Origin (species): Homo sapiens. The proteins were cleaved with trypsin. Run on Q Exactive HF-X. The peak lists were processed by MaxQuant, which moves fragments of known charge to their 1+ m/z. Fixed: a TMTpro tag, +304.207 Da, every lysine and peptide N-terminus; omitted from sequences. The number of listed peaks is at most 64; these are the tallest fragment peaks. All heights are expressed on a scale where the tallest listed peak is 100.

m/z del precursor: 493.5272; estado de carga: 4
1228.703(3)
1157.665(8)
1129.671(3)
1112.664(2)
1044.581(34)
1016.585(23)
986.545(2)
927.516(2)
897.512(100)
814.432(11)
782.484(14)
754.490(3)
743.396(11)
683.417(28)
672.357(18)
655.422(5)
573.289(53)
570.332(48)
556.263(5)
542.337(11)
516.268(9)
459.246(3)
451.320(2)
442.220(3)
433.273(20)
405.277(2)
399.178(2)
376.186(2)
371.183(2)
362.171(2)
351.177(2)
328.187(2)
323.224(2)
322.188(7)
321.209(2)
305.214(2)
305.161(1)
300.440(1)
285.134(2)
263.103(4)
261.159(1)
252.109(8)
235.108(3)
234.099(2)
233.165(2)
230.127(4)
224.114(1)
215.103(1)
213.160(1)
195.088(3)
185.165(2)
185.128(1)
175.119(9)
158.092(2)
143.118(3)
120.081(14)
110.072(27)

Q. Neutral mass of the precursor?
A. From (m/z − 1.00728) × 4 we get 1970.080 Da.

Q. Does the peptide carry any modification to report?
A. No, none.

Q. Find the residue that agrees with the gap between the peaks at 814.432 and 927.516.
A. A residue mass of 113.084, that of leucine or isoleucine (L/I), matches the observed gap of 113.084.

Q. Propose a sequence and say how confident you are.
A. QHLVDFLAAVGGHFR, 0.99

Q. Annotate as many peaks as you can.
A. 110.07 -> imm. H, 120.08 -> imm. F, 158.09 -> y1-NH3, 175.12 -> y1, 185.13 -> LA internal, 185.17 -> LV-CO internal, 195.09 -> GH internal, 213.16 -> LV internal, 215.10 -> VD internal, 230.13 -> y3^2, 233.17 -> FL-CO internal, 235.11 -> DF-CO internal, 252.11 -> GGH internal, 261.16 -> FL internal, 263.10 -> DF internal, 285.13 -> HF internal, 305.16 -> y2-NH3, 305.21 -> intact tag, 322.19 -> y2, 328.19 -> LVD internal, 351.18 -> VGGH internal, 362.17 -> VDF internal, 376.19 -> DFL internal, 399.18 -> GGHF internal, 405.28 -> a1, 433.27 -> b1, 442.22 -> y3-NH3, 459.25 -> y3, 516.27 -> y4, 542.34 -> a2, 556.26 -> y5-NH3, 570.33 -> b2, 573.29 -> y5, 655.42 -> a3, 672.36 -> y6, 683.42 -> b3, 743.40 -> y7, 754.49 -> a4, 782.48 -> b4, 814.43 -> y8, 897.51 -> b5, 927.52 -> y9, 1016.59 -> a6, 1044.58 -> b6, 1129.67 -> a7, 1157.67 -> b7, 1228.70 -> b8

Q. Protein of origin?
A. Tyrosine--tRNA ligase, mitochondrial (YARS2, Q9Y2Z4), residues 180 to 194.

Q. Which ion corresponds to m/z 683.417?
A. What appears at m/z 683.417 is b3, namely the first 3 residues (QHL), charge 1+.

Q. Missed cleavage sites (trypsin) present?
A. Count: 0.

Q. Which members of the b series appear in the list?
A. b1, b2, b3, b4, b5, b6, b7 and b8.